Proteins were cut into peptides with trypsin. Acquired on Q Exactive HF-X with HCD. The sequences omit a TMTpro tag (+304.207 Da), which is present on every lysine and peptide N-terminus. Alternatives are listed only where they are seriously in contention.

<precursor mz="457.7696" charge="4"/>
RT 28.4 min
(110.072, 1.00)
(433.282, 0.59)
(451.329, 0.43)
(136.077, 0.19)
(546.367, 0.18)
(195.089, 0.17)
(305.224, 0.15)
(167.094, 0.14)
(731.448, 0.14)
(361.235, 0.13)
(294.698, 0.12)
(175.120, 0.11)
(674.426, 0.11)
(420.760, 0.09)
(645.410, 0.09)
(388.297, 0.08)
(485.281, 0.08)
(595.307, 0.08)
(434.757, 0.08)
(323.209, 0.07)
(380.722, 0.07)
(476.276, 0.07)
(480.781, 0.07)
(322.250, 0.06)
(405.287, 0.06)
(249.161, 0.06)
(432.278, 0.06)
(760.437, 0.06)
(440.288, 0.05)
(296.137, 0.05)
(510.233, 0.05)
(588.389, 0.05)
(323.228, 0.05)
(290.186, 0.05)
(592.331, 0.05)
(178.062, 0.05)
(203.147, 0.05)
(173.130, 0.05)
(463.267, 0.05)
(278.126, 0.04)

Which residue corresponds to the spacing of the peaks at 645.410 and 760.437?
gap=115.027; residue=aspartate (D); residue mass=115.027

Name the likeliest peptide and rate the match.
QLQGHTVDGHK
Chance of being right: 0.99

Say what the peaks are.
110.072 imm. H
167.094 internal GH-28
195.089 internal GH
294.698 y(2)(2+)
296.137 internal GHT
323.209 y(3)(2+)
380.722 y(4)(2+)
405.287 a(1)
433.282 b(1)
434.757 b(5)(2+)
451.329 y(1)
476.276 b(6)-18(2+)
480.781 y(6)(2+)
485.281 b(6)(2+)
546.367 b(2)
588.389 y(2)
592.331 b(8)(2+)
645.410 y(3)
674.426 b(3)
731.448 b(4)
760.437 y(4)

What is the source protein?
Probable RNA-binding protein 19 (Rbm19, Q8R3C6), residues 785 to 795.

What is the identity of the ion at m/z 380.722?
The signal at m/z 380.722 is annotated y(4)(2+): the last 4 residues (DGHK), charge 2+.